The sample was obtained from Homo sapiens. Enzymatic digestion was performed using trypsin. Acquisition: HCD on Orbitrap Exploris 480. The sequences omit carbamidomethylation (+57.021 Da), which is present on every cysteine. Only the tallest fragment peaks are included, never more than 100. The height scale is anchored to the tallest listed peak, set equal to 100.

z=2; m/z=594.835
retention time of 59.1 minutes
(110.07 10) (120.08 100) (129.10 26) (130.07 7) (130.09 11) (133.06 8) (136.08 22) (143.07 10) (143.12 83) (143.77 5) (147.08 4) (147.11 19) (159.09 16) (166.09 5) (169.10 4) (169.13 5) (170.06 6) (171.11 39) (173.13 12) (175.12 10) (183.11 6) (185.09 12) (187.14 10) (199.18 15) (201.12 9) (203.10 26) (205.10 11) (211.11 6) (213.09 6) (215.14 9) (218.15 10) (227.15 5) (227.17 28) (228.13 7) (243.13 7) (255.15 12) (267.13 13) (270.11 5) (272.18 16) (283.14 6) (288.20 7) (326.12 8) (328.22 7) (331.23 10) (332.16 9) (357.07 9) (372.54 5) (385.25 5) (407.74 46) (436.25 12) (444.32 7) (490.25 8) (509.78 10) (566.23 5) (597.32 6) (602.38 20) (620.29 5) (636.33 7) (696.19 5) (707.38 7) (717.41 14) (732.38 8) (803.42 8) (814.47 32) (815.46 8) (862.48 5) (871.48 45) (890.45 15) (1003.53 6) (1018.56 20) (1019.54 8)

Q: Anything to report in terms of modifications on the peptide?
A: None.

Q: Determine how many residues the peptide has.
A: It has 12 residues.

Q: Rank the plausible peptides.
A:
#1 AVFGPDGTLLAK (0.99)

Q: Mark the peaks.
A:
147.11: y1
218.15: y2
331.23: y3
444.32: y4
602.38: y6
717.41: y7
814.47: y8
407.74: y8^2+
871.48: y9
436.25: y9^2+
1018.56: y10
509.78: y10^2+
171.11: b2
129.10: y1-H2O
130.09: y1-NH3
201.12: y2-NH3
143.12: a2
185.09: internal-PD-CO
187.14: internal-TL-CO
199.18: internal-LL-CO
205.10: internal-FG
213.09: internal-PD
215.14: internal-TL
227.17: internal-LL
270.11: internal-GPD
328.22: internal-TLL
597.32: internal-PDGTLL
120.08: imm F

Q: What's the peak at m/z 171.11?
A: The signal at m/z 171.11 is annotated b2: the first 2 residues (AV), charge 1+.

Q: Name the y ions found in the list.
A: y1, y2, y3, y4, y6, y7, y8, y9 and y10.